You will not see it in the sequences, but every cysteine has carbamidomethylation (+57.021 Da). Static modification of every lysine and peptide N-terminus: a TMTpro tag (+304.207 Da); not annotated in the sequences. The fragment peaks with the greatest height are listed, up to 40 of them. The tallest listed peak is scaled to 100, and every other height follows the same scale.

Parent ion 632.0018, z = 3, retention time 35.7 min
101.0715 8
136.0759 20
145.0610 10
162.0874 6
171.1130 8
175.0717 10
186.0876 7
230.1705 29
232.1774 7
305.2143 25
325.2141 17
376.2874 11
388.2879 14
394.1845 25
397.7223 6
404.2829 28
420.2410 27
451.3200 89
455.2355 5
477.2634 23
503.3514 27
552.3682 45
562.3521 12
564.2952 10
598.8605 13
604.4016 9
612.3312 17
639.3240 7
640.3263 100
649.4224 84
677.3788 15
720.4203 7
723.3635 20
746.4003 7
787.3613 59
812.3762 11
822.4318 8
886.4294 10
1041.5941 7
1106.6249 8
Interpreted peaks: {"y1 +K": 451.3200, "y2 +T": 552.3682, "y3 +P": 649.4224, "y3++": 325.2141, "b1 +D": 420.2410, "b2 +G": 477.2634, "b3 +Y": 640.3263, "b4 +M(ox)": 787.3613, "b5 +V": 886.4294, "b4-CH4SO": 723.3635, "b5-CH4SO": 822.4318, "a3": 612.3312, "int. SG": 145.0610, "int. SS": 175.0717, "int. GQ": 186.0876, "imm. Q": 101.0715, "imm. Y": 136.0759, "whole tag": 305.2143}
Top hit: DGYM(ox)VSSGQPTK (confident, 99%)
Formula: C69[13C]14H134N16[15N]4O27S | Calculated monoisotopic mass: 1892.9799 Da | Precursor error: +1.9 ppm | Matched intensity: 68%

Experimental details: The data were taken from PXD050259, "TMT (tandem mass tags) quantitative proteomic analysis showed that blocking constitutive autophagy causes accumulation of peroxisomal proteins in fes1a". In terms of species, the sample is from Arabidopsis thaliana. Recorded for this sample: material: seedlings; medium: MS solid medium. Digestion of the proteins employed trypsin. Precursors were fragmented using HCD; instrument: Q Exactive HF.